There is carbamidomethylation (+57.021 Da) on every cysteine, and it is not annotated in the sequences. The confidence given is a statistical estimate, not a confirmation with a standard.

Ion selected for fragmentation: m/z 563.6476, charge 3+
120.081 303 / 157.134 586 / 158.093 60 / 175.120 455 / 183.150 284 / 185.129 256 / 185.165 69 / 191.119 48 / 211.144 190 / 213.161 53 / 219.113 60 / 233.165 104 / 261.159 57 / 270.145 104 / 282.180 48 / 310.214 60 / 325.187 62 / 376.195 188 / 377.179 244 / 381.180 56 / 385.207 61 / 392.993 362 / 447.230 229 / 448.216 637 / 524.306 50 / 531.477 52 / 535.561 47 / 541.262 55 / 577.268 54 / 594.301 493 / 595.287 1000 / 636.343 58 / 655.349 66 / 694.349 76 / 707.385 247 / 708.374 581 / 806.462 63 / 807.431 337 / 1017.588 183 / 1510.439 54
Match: ALESSIAPIVIFASN(deam)R
Confidence in the match: 0.99
Theoretical neutral mass: 1687.9145 Da
Explained intensity: 68%
Bond coverage: 7 of 15
Protein match: RuvB-like 1 (RUVBL1, Q9Y265)
Residues: 318-333
Protein's organism: Homo sapiens
Neutral mass: 1687.921 Da
What each peak is: 120.081 [Imm-F]; 157.134 [a2]; 158.093 [y1-NH3]; 175.120 [y1]; 183.150 [internal PI-CO]; 185.129 [b2]; 185.165 [internal IV-CO]; 191.119 [internal FA-CO]; 211.144 [internal PI]; 213.161 [internal IV]; 219.113 [internal FA]; 233.165 [internal IF-CO]; 261.159 [internal IF]; 282.180 [internal IAP]; 310.214 [internal PIV]; 377.179 [y3]; 448.216 [y4]; 595.287 [y5]; 708.374 [y6]; 807.431 [y7]

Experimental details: The sample was prepared from Homo sapiens. Protease for the digest: trypsin. Fragmentation was carried out by HCD.